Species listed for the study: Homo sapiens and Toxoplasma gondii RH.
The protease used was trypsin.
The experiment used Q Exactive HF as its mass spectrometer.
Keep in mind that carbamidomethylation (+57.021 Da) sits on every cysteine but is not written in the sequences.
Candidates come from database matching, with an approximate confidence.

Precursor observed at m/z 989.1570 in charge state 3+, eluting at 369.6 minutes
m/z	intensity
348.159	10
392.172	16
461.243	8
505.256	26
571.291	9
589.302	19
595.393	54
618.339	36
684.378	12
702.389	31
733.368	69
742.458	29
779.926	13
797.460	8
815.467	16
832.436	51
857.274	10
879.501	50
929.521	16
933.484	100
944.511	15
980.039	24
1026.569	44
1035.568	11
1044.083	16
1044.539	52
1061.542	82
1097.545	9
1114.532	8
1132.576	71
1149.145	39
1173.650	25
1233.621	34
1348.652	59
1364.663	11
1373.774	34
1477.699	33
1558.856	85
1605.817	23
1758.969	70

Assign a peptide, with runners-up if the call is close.
SLM[+15.9949]LQIIETVESGAEDTAQTVDILCGR
Match confidence: very strong

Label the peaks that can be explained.
392.172,y3
505.256,y4
618.339,y5
733.368,y6
832.436,y7
933.484,y8
1061.542,y9
1132.576,y10
1233.621,y11
1348.652,y12
1477.699,y13
348.159,b3
461.243,b4
589.302,b5
702.389,b6
815.467,b7
944.511,b8
571.291,b5-H2O
684.378,b6-H2O
797.460,b7-H2O

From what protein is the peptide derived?
Anonymous antigen-1 (TGVEG_312630, A0A125YHE8, Toxoplasma gondii), residues 1206 to 1232 (shared; other genes: 1).

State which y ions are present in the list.
y3, y4, y5, y6, y7, y8, y9, y10, y11, y12 and y13.